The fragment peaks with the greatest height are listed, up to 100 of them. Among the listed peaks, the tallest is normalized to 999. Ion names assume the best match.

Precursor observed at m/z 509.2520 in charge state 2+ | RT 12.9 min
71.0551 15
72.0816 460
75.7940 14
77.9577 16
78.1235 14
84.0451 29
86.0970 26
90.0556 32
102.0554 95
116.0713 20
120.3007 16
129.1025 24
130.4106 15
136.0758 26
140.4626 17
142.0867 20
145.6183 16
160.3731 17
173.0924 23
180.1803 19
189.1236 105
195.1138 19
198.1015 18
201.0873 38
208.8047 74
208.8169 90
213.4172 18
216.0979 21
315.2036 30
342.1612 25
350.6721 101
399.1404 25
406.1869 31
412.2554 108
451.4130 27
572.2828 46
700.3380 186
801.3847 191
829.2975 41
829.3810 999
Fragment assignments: y(1) +A at 90.0556, y(2) +V at 189.1236, b(2) +AE at 201.0873, b(5) +RQS at 572.2828, b(6) +Q at 700.3380, b(6)²⁺ at 350.6721, b(7) +E at 829.3810, b(6)-NH3²⁺ at 342.1612, b(7)-H2O²⁺ at 406.1869, a(2) at 173.0924, a(7) at 801.3847, int(QS) at 216.0979, immonium V at 72.0816, immonium E-H2O at 84.0451, immonium E at 102.0554
Peptide call: AERQSQEVA, probability 98%
Elemental formula: C40H68N14O17 | Precursor error: +0.7 ppm | Backbone bonds with an ion: 5 of 8 | Protein match: Cingulin (CGN, Q9P2M7) | Position in protein: 646-654

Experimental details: Sampled organism(s): Homo sapiens. Tumor homogenized in CHAPS lysis buffer; MHC class I peptides immunoprecipitated with W6/32 antibody beads, dried; nano-LC C18 56-min gradient on Q Exactive HF, data-dependent top-20 MS/MS. Peptides analyzed as is, no protease digest. Note that the instrument was Q Exactive HF.